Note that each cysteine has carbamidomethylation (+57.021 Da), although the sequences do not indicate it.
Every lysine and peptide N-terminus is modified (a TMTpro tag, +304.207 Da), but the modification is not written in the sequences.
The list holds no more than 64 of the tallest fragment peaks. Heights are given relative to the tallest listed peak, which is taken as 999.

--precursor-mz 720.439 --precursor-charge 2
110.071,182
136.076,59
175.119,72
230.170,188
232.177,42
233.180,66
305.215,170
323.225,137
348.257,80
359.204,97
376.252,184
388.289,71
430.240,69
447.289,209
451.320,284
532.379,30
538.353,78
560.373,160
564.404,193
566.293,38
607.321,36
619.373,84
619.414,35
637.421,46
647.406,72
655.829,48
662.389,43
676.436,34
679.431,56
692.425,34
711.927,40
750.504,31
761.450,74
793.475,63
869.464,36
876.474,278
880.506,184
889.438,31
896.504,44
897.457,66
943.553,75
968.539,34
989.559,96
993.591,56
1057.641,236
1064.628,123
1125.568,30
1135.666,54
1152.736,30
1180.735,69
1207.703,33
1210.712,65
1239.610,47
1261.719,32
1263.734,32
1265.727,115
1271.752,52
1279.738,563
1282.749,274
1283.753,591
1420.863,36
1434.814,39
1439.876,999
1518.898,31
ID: AAISNDLK
Confidence in the match: firm, 99%
Modifications: only the fixed ones; Calculated monoisotopic mass: 1438.8641 Da; Share of listed intensity explained: 45%; Cleavages seen: 7 of 7; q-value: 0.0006; Source protein: Neurofilament light polypeptide (Nefl, P19527); Location: 77-84; Neutral mass: 1438.863 Da; Specificity: one end was not made by the enzyme; Residues whose order the peaks leave open: none
Ion assignments:
305.215,whole tag
348.257,a1+
376.252,b1+
447.289,b2+
451.320,y1+
532.379,a3+
560.373,b3+
564.404,y2+
619.414,a4+
647.406,b4+
679.431,y3+
711.927,prec-NH3++
761.450,b5+
793.475,y4+
876.474,b6+
880.506,y5+
989.559,b7+
993.591,y6+
1064.628,y7+
1439.876,prec+

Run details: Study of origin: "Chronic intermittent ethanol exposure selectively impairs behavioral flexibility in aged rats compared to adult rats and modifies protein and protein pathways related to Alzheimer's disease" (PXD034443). The specimen is from Rattus norvegicus. Recorded for this sample: material: hippocampus; time: young adult (8 weeks old at start); tmt mix: ethanol gavage and water gavage rats; fraction: 5. The enzyme used for digestion was trypsin. Source instrument: Q Exactive HF.